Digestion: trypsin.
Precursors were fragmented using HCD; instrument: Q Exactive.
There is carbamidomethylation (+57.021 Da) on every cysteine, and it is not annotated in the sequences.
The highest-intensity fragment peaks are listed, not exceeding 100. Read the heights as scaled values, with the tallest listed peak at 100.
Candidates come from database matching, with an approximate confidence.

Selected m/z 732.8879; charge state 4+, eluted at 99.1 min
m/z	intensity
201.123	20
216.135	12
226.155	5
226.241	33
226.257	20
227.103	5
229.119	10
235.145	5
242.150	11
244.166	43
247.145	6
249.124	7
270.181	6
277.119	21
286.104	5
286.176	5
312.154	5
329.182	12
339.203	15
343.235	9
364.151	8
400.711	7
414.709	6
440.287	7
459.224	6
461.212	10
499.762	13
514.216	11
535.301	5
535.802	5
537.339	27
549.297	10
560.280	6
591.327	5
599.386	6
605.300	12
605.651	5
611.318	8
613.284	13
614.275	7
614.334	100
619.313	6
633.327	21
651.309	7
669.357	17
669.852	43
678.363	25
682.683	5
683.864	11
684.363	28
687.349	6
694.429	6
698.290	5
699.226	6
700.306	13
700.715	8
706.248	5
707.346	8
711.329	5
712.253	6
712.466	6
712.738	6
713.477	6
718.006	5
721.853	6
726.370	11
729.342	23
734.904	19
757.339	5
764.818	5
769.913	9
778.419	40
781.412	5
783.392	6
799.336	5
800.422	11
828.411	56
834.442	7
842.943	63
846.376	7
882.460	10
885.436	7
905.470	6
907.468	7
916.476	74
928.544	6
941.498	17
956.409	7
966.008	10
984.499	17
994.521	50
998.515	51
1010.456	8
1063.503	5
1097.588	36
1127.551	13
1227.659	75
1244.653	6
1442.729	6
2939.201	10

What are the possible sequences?
1) SKPETGEVIGVFESLQPSDTDLGAKVPK: confident, 99%

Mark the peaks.
internal SL 201.123, b2 216.135, y2-18 226.155, internal PE 227.103, internal EV 229.119, internal LQ 242.150, y2 244.166, internal VF 247.145, internal FE-28 249.124, internal VIG 270.181, internal FE 277.119, internal SLQ 329.182, internal LQP 339.203, y3 343.235, internal FES 364.151, b8^2 414.709, b10^2 499.762, internal PETGE 514.216, b11^2 549.297, y6 599.386, y17^3 611.318, internal PETGEV 613.284, y12^2 614.334, y13-18^2 669.357, y13-17^2 669.852, y13^2 678.363, b13^2 687.349, b7-18 711.329, y7 712.466, b7 729.342, y14^2 734.904, y15-17^2 769.913, y15^2 778.419, b8 828.411, y16^2 842.943, y17-18^2 907.468, y17^2 916.476, y9 928.544, b9 941.498, y18^2 966.008, y19^2 994.521, b10 998.515, b11 1097.588, y12 1227.659, b12 1244.653, b14-18 1442.729